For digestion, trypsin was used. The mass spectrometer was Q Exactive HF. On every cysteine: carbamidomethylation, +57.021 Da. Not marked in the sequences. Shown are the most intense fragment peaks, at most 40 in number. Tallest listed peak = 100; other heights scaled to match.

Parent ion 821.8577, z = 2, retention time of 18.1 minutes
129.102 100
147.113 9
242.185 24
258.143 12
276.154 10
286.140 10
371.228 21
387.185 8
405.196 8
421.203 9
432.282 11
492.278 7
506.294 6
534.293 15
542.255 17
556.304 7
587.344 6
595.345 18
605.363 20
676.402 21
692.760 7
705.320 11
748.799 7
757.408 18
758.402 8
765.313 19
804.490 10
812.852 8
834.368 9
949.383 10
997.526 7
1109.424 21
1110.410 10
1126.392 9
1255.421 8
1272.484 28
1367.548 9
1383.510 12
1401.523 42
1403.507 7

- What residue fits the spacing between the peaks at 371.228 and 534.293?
  gap=163.065; residue=tyrosine (Y); residue mass=163.063

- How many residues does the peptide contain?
  Its length is 12 residues.

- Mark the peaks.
  147.113: y1, 276.154: y2, 405.196: y3, 542.255: y4, 705.320: y5, 834.368: y6, 949.383: y7, 1109.424: y8, 1272.484: y9, 1401.523: y10, 765.313: y11++, 242.185: b2, 371.228: b3, 534.293: b4, 1367.548: b10, 748.799: b11++, 129.102: y1-H2O, 258.143: y2-H2O, 387.185: y3-H2O, 1383.510: y10-H2O, 692.760: y10-NH3++, 506.294: a4, 812.852: precursor-H2O++

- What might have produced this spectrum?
    LKEYCDEYHEEK, 0.99

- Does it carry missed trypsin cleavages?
  No cut occurred after K2, so the count is 1.